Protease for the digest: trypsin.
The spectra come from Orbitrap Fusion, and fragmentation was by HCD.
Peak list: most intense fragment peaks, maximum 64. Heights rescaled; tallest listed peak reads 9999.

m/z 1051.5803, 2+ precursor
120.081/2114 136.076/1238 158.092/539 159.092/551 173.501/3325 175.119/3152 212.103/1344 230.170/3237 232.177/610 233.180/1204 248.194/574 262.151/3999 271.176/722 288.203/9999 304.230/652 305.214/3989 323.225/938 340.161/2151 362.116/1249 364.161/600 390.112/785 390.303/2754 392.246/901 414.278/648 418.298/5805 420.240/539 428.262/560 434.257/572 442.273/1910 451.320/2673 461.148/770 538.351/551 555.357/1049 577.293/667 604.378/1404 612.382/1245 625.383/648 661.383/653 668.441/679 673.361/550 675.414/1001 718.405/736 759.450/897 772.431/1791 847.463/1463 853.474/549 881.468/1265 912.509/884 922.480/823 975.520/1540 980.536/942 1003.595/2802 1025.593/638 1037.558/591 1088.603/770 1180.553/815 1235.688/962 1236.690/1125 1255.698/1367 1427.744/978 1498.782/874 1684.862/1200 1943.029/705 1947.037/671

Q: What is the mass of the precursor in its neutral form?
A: From (m/z − 1.00728) × 2 we get 2101.146 Da.

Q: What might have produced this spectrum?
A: (+304.21)-LWAGDQILEVNGVDLR (prob. 0.99)

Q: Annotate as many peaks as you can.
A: y1 at 175.119, y2 at 288.203, y6 at 673.361, y7 at 772.431, y11 at 1255.698, y13 at 1427.744, y14 at 1498.782, y15 at 1684.862, b1 at 418.298, b2 at 604.378, b3 at 675.414, b5 at 847.463, b6 at 975.520, b7 at 1088.603, y1-NH3 at 158.092, y2-NH3 at 271.176, a1 at 390.303, immonium W at 159.092, tag ion at 305.214

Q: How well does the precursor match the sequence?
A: A theoretical m/z of 1051.5819 puts the error at -1.5 ppm.

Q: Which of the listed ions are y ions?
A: y1, y2, y6, y7, y11, y13, y14 and y15.